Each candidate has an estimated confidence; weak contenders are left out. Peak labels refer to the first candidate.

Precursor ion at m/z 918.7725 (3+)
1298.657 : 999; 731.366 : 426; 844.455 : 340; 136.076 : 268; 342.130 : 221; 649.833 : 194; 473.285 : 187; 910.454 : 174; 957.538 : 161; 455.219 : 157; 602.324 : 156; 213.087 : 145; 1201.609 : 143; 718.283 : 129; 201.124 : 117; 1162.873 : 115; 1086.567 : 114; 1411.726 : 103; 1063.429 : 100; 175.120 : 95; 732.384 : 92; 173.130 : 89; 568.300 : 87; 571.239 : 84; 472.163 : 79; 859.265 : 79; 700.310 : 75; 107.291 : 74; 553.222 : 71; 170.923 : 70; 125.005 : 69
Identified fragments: 175.120 [y1], 473.285 [y4], 602.324 [y5], 731.366 [y6], 844.455 [y7], 957.538 [y8], 1086.567 [y9], 1201.609 [y10], 1298.657 [y11], 649.833 [y11^2], 1411.726 [y12], 718.283 [b7], 472.163 [b5-H2O], 571.239 [b6-H2O], 1063.429 [b10-H2O], 173.130 [TV-CO internal], 201.124 [TV internal], 213.087 [PD internal], 342.130 [PDE internal], 568.300 [PDELL internal], 136.076 [imm. Y]
Leading candidate: DSGETVEFESYVIPDELLEEGQLR
Conf.: strong
PTMs: none
Chemical formula: C120H184N28O46
Monoisotopic mass: 2753.2920 Da
Intensity explained: 81%
Bonds covered: 11 of 23
Protein match: Cytochrome c oxidase subunit 2 (COX2, P00410)
Precursor neutral mass: 2753.296 Da
Termini: one end was not made by the enzyme
Stretches of unproven order: D1-E7, F8-V12, G21-L23

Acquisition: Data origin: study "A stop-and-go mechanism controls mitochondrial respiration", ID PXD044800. Origin (species): Saccharomyces cerevisiae. The sample: material: mitochondria. Protease used: trypsin. Tandem mass spectra were obtained on Orbitrap Exploris 480.